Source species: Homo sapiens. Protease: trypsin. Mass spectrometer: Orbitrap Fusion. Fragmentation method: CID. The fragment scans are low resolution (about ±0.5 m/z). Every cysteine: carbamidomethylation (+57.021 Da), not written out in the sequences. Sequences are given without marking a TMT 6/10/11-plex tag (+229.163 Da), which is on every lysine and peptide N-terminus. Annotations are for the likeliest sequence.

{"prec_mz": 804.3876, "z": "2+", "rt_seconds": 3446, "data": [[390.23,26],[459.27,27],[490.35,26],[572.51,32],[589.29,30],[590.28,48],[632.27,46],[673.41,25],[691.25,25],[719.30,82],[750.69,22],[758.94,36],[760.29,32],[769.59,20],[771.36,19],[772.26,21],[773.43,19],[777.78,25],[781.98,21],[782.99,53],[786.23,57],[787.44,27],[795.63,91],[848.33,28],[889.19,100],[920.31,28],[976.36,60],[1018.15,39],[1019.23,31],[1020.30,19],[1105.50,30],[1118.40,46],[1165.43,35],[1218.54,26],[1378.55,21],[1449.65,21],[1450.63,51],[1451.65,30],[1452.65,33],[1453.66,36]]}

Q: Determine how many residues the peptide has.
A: 11 amino acid residues.

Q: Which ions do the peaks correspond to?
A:
590.28: y5
719.30: y6
459.27: b2
889.19: b5
1018.15: b6
1165.43: b7
795.63: p-H2O++
1019.23: b6 iso1

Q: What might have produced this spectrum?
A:
1) TQEWDEFPNGR (confidence 99%)

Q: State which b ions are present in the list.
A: b2, b5, b6 and b7.

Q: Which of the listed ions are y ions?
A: y5 and y6.

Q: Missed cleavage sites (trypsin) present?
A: Zero missed sites.